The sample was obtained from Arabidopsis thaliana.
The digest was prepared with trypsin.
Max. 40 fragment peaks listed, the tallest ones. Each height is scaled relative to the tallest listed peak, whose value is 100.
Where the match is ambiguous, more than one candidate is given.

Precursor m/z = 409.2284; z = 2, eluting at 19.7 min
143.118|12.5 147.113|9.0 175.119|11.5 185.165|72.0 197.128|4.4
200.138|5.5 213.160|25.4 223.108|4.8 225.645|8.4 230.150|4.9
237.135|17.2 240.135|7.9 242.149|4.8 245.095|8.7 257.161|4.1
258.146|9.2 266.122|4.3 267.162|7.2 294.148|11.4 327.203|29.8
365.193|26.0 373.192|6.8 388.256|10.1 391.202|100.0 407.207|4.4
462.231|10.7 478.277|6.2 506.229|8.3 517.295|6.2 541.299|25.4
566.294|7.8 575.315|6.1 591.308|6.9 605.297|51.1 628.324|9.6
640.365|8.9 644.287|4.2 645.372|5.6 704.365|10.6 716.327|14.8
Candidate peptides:
1. LVVDPM[Oxidation]K (prob. 98%)
PTMs: oxidation on M6; Formula: C36H64N8O11S; Error: +0.9 ppm; Intensity explained: 63%; Cleavages seen: 6 of 6; Residues the ladder does not order: none
Annotated peaks:
143.118|12.5(?) 147.113|9.0(y1+) 175.119|11.5(?) 185.165|72.0(a2+) 197.128|4.4(?)
200.138|5.5(?) 213.160|25.4(b2+) 223.108|4.8(?) 225.645|8.4(?) 230.150|4.9(y2-CH4SO+)
237.135|17.2(?) 240.135|7.9(?) 242.149|4.8(?) 245.095|8.7(int PM[Oxidation]) 257.161|4.1(?)
258.146|9.2(?) 266.122|4.3(?) 267.162|7.2(?) 294.148|11.4(y2+) 327.203|29.8(y3-CH4SO+)
365.193|26.0(?) 373.192|6.8(y3-H2O+) 388.256|10.1(?) 391.202|100.0(y3+) 407.207|4.4(?)
462.231|10.7(?) 478.277|6.2(?) 506.229|8.3(y4+) 517.295|6.2(?) 541.299|25.4(y5-CH4SO+)
566.294|7.8(?) 575.315|6.1(?) 591.308|6.9(?) 605.297|51.1(y5+) 628.324|9.6(?)
640.365|8.9(y6-CH4SO+) 644.287|4.2(?) 645.372|5.6(?) 704.365|10.6(y6+) 716.327|14.8(?)